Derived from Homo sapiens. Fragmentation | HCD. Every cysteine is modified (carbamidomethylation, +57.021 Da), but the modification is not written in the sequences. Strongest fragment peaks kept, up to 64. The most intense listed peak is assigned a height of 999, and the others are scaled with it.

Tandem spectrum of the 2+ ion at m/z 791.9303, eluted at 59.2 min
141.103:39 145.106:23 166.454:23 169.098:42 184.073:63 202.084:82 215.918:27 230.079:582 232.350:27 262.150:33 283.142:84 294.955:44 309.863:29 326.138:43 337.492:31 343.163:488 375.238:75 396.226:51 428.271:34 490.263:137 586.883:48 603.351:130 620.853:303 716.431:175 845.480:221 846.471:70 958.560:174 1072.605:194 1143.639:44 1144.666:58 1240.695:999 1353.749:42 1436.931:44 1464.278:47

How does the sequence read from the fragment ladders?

The precursor sits at m/z 791.9303 with charge 2+, so the neutral mass is 1581.846 Da.

y ladder as read from the C-terminus, with water plus a proton (19.018) as the base:
y2 262.150: +243.132 = a gap, perhaps D + K, or R + S
y3 375.238: +113.088 = L/I
y4 490.263: +115.025 = D
y5 603.351: +113.088 = L/I
y6 716.431: +113.080 = L/I
y7 845.480: +129.049 = E
y8 958.560: +113.080 = L/I
y9 1072.605: +114.045 = N
y10 1143.639: +71.034 = A
y11 1240.695: +97.056 = P
From: last y ion; to: whole peptide (MH+); difference: 342.16 = unidentified residues

The b series is read from the N-terminus and starts from a proton (1.007):
b2 230.079: +229.072 = a gap, perhaps D + N
b3 343.163: +113.084 = L/I

Sequence with mass gaps: {229.072}LPANLELLDL{243.132}. L = Leu or Ile.

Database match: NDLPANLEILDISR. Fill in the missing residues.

ND accounts for the 229.072 gap (calc. 229.070).
SR accounts for the 243.132 gap (calc. 243.133).
The whole peptide comes to 1581.836 Da, against 1581.846 measured.

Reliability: firm, 99%
Peak annotations: 1240.70: y11; 230.08: b2; 343.16: b3; 620.85: y11^2+; 845.48: y7; 1072.61: y9; 716.43: y6; 958.56: y8; 490.26: y4; 603.35: y5; 283.14: PAN internal; 202.08: a2; 375.24: y3; 396.23: LPAN internal; 1143.64: y10; 326.14: b3-17; 169.10: PA internal; 141.10: PA-28 internal; 262.15: y2